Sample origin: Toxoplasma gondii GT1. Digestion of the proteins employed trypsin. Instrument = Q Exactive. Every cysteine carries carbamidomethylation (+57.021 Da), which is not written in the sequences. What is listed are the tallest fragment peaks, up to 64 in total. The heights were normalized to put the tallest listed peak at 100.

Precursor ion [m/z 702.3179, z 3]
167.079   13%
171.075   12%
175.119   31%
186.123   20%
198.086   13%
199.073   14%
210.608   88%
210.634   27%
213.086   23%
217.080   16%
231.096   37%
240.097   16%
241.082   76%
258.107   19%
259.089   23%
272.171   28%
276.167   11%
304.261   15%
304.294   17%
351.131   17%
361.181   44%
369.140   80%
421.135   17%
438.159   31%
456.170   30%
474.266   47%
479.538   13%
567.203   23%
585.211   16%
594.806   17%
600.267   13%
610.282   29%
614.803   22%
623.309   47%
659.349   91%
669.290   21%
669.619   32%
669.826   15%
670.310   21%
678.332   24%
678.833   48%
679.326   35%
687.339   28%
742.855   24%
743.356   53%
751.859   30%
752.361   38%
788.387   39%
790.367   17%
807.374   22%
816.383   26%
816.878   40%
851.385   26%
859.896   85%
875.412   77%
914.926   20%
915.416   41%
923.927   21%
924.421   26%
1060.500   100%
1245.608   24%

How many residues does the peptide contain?
19 residues.

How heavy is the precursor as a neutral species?
By the relation M = (m/z − 1.00728) × 3, M is 2103.932 Da.

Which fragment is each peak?
175.119 is y1, 361.181 is y3, 474.266 is y4, 659.349 is y6, 788.387 is y7, 875.412 is y8, 1060.500 is y10, 594.806 is y11^2, 1245.608 is y12, 623.309 is y12^2, 687.339 is y13^2, 751.859 is y14^2, 816.383 is y15^2, 859.896 is y16^2, 923.927 is y17^2, 259.089 is b2, 614.803 is y12-NH3^2, 678.332 is y13-H2O^2, 678.833 is y13-NH3^2, 742.855 is y14-H2O^2, 743.356 is y14-NH3^2, 807.374 is y15-H2O^2, 851.385 is y16-NH3^2, 914.926 is y17-H2O^2, 915.416 is y17-NH3^2, 241.082 is b2-H2O, 369.140 is b3-H2O, 456.170 is b4-H2O, 585.211 is b5-H2O, 231.096 is a2, 186.123 is internal GK, 199.073 is internal SE-H2O, 217.080 is internal SE, 240.097 is internal EQ-H2O, 258.107 is internal EQ, 752.361 is y14^2+i, 816.878 is y15^2+i, 924.421 is y17^2+i

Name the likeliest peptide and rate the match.
1) EEQSEEQGKGQSEGQLGER (prob. 99%)

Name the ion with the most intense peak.
The peak at m/z 1060.500 belongs to y10, i.e. the last 10 residues (GQSEGQLGER), charge 1+.

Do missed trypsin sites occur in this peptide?
1, on the C-terminal side of K9.